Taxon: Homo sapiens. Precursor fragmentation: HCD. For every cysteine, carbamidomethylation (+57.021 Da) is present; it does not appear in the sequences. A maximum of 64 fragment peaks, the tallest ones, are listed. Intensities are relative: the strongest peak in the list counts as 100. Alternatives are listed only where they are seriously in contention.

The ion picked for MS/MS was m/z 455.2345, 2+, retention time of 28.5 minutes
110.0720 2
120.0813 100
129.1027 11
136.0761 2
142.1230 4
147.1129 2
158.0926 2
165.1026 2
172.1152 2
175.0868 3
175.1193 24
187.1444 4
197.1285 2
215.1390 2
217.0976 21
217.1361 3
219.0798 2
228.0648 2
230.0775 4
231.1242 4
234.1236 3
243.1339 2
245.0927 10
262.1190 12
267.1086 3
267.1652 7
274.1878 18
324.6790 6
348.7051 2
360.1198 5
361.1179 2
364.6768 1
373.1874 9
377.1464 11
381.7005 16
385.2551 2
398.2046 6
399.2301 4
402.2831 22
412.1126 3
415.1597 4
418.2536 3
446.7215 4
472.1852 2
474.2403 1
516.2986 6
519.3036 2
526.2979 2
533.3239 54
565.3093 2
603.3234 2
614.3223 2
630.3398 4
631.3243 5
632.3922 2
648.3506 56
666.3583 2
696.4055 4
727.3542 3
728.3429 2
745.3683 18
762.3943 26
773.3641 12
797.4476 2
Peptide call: FNDMKVR
Conf.: firm
Modified residues: none | Calculated mass: 908.4538 Da | Share of listed intensity explained: 76% | Bond coverage: 6 of 6 | Order not shown by the fragments: none
Peak assignments:
120.0813 → immonium F
158.0926 → y1-NH3
175.1193 → y1
230.0775 → internal ND
234.1236 → a2
245.0927 → b2-NH3
262.1190 → b2
267.1652 → y4++
274.1878 → y2
324.6790 → y5++
360.1198 → b3-NH3
361.1179 → internal NDM
373.1874 → y6-NH3++
377.1464 → b3
381.7005 → y6++
385.2551 → y3-NH3
402.2831 → y3
446.7215 → precursor-NH3++
474.2403 → internal DMKV
516.2986 → y4-NH3
533.3239 → y4
630.3398 → y5-H2O
631.3243 → y5-NH3
648.3506 → y5
745.3683 → y6-NH3
762.3943 → y6